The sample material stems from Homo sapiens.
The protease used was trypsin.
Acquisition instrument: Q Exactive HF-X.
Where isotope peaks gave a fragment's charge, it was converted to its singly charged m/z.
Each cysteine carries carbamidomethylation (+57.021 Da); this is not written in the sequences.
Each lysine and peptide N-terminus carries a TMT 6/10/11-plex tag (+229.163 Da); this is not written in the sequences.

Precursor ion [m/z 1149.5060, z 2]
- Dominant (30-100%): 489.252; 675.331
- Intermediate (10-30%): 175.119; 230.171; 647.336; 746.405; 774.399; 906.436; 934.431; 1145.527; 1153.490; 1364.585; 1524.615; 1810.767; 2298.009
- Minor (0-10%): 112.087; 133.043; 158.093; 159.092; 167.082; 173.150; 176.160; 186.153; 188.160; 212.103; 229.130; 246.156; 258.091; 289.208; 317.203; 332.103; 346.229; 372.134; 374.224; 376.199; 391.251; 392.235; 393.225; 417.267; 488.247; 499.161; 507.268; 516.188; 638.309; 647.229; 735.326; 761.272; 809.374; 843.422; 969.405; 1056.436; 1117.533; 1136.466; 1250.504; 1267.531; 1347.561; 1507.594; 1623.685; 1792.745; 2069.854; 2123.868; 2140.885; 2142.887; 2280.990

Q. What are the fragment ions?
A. y1 +R at 175.12, y2 +A at 246.16, y3 +F at 393.23, y4 +N at 507.27, y5 +M at 638.31, y7 +GN at 809.37, y8 +C at 969.41, y9 +S at 1056.44, y10 +P at 1153.49, y11 +N at 1267.53, y12 +P at 1364.59, y13 +C at 1524.62, y14 +V at 1623.69, b1 +S at 317.20, b2 +G at 374.22, b3 +D at 489.25, b4 +W at 675.33, b5 +V at 774.40, b6 +C at 934.43, b8 +PN at 1145.53, y1-NH3 at 158.09, y2-NH3 at 229.13, y3-NH3 at 376.20, y6-NH3 at 735.33, y10-NH3 at 1136.47, y11-NH3 at 1250.50, y12-NH3 at 1347.56, y13-NH3 at 1507.59, y15-NH3 at 1792.75, a1 at 289.21, a2 at 346.23, a4 at 647.34, a5 at 746.41, a6 at 906.44, a8 at 1117.53, precursor at 2298.01, int. PN at 212.10, int. CP at 258.09, int. CGN at 332.10, int. CPN at 372.13, int. PSCGN at 516.19, int. PSCGNM at 647.23, immonium R-NH3 at 112.09, immonium C(cam) at 133.04, immonium W at 159.09, tag ion at 230.17

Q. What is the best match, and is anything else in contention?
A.
  SGDWVCPNPSCGNMNFAR	0.99

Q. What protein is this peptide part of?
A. TATA-binding protein-associated factor 2N (TAF15, Q92804), residues 355 to 372.

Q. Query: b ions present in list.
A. b1, b2, b3, b4, b5, b6 and b8.

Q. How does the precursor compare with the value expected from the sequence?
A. The m/z should be 1149.5062 in theory, so the error is -0.2 ppm.